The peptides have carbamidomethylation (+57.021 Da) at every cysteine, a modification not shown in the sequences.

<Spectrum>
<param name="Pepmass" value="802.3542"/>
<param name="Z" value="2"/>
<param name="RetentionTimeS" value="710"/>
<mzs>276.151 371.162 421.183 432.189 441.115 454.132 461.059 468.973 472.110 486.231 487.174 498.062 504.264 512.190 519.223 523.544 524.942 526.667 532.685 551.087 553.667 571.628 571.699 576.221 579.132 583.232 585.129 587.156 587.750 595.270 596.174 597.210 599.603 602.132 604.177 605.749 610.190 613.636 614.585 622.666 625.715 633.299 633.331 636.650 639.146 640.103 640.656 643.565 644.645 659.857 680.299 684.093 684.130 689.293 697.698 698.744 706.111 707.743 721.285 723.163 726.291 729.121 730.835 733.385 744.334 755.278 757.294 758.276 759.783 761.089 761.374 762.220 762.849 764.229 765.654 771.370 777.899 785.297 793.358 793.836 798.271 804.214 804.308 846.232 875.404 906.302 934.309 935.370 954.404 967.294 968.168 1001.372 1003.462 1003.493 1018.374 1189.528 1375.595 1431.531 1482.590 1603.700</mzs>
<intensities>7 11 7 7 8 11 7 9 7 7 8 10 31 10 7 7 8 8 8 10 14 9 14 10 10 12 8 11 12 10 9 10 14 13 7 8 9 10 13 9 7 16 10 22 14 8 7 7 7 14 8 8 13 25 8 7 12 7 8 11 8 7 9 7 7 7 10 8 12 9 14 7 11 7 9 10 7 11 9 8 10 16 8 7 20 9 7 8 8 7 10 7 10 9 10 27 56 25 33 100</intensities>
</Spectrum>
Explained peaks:
  276.151 y(2)
  504.264 y(4)
  583.232 b(6)-18
  595.270 y(10)(2+)
  633.299 y(5)
  744.334 y(6)-17
  761.374 y(6)
  793.358 parent-18(2+)
  793.836 parent-17(2+)
  875.404 y(7)
  1003.462 y(8)
  1189.528 y(10)
  1375.595 y(12)
  1603.700 parent
Interpretation: EVGEGEQNQEEVEK (99%)
Formula: C64H102N18O30 | Precursor error: -4.4 ppm | Backbone bonds with an ion: 8 of 13 | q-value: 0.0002 | Source protein: Histone-binding protein N1/N2-like isoform X1 (LOC113100696, A0A6P6PL65) | Location: 153-166 | Observed mass: 1602.694 Da | Order not shown by the fragments: E1-V2, G3-E4, G5-E6, E11-V12, E13-K14

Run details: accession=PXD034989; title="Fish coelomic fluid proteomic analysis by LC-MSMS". The peptides come from proteins digested with trypsin. Acquisition instrument: timsTOF Pro.